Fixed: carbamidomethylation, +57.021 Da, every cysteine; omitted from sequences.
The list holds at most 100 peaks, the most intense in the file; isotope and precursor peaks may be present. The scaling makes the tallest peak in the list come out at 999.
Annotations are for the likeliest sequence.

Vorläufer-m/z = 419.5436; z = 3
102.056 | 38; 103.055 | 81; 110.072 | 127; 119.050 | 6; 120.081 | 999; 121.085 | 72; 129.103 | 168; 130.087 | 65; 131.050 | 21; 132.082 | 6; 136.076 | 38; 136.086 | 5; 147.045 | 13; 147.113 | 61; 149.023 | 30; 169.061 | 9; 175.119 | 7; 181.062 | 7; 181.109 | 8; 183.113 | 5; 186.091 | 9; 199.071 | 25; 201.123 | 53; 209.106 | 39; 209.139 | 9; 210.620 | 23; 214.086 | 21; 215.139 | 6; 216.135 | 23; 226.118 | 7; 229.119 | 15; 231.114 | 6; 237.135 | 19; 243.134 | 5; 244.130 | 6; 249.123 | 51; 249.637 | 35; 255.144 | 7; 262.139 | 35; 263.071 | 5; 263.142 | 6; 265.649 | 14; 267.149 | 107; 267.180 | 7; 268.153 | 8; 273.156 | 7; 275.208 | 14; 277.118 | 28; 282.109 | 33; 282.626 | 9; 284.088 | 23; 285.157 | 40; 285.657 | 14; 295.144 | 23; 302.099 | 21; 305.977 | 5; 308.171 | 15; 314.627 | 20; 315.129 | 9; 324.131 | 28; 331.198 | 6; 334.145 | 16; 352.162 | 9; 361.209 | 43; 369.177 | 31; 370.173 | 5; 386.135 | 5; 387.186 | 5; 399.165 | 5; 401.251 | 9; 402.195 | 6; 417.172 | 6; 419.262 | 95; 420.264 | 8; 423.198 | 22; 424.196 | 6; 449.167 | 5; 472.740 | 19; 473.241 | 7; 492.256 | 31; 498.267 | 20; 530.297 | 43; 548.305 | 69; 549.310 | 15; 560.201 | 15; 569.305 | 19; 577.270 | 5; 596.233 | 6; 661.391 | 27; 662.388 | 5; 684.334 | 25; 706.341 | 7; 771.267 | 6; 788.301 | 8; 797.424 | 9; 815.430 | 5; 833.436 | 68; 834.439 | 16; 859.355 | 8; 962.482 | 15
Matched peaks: 147.113 = y1+, 275.208 = y2+, 548.305 = y5+, 661.391 = y6+, 331.198 = y6++, 833.436 = y8+, 962.482 = y9+, 295.144 = b2+, 596.233 = b5+, 129.103 = y1-H2O+, 130.087 = y1-NH3+, 401.251 = y4-H2O+, 530.297 = y5-H2O+, 265.649 = y5-H2O++, 815.430 = y8-H2O+, 472.740 = y9-H2O++, 267.149 = a2+, 201.123 = DI-CO internal, 215.139 = IE-CO internal, 216.135 = SK internal, 229.119 = DI internal, 243.134 = IE internal, 249.123 = FE-CO internal, 255.144 = GSK-H2O internal, 273.156 = GSK internal, 277.118 = FE internal, 284.088 = EGD-H2O internal, 302.099 = EGD internal, 387.186 = IEGS internal, 449.167 = FEGD internal, 102.056 = E immonium, 120.081 = F immonium, 121.085 = F immonium iso1, 268.153 = a2+ iso1, 473.241 = y9-H2O++ iso1, 549.310 = y5+ iso1, 662.388 = y6+ iso1, 834.439 = y8+ iso1
Peptide: FFEGDIEGSKK
Assignment confidence: 99%
Error: +0.4 ppm; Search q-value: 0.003; Protein match: 4-hydroxy-tetrahydrodipicolinate synthase (dapA2, Q17ZW8); Measured neutral mass: 1255.609 Da

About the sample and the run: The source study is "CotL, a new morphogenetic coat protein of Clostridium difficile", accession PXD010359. Sample from Clostridioides difficile 630. Conditions of this sample: strain: 630; material: spores; extract: total spore proteins, urea 8 M. Protease used: trypsin. The mass spectrometer used was Q Exactive HF, with HCD as the fragmentation method.